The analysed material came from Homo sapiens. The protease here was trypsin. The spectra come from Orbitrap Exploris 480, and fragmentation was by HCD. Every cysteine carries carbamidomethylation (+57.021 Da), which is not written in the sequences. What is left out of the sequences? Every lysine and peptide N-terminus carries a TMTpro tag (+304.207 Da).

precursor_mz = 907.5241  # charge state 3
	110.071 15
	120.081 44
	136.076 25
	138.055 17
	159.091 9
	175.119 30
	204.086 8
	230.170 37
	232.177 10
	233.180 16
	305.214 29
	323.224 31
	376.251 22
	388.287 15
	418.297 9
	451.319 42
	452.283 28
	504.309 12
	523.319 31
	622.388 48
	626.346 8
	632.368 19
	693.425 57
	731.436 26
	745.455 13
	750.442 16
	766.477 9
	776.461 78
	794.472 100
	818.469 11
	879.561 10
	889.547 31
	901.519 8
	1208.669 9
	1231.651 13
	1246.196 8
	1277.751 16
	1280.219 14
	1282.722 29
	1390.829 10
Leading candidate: AQQVSQGLDVLTAKVE(+14.02)NAAR - 0.35
Precursor neutral mass: 2719.550 Da
Fragment assignments:
	110.071 15 [n/a]
	120.081 44 [n/a]
	136.076 25 [n/a]
	138.055 17 [n/a]
	159.091 9 [n/a]
	175.119 30 [y1+]
	204.086 8 [n/a]
	230.170 37 [n/a]
	232.177 10 [n/a]
	233.180 16 [n/a]
	305.214 29 [intact tag]
	323.224 31 [n/a]
	376.251 22 [b1+]
	388.287 15 [n/a]
	418.297 9 [n/a]
	451.319 42 [n/a]
	452.283 28 [n/a]
	504.309 12 [b2+]
	523.319 31 [n/a]
	622.388 48 [n/a]
	626.346 8 [n/a]
	632.368 19 [b3+]
	693.425 57 [n/a]
	731.436 26 [b4+]
	745.455 13 [y11++]
	750.442 16 [n/a]
	766.477 9 [n/a]
	776.461 78 [n/a]
	794.472 100 [n/a]
	818.469 11 [b5+]
	879.561 10 [n/a]
	889.547 31 [n/a]
	901.519 8 [precursor-H2O+++]
	1208.669 9 [n/a]
	1231.651 13 [b9+]
	1246.196 8 [n/a]
	1277.751 16 [y9+]
	1280.219 14 [n/a]
	1282.722 29 [n/a]
	1390.829 10 [y10+]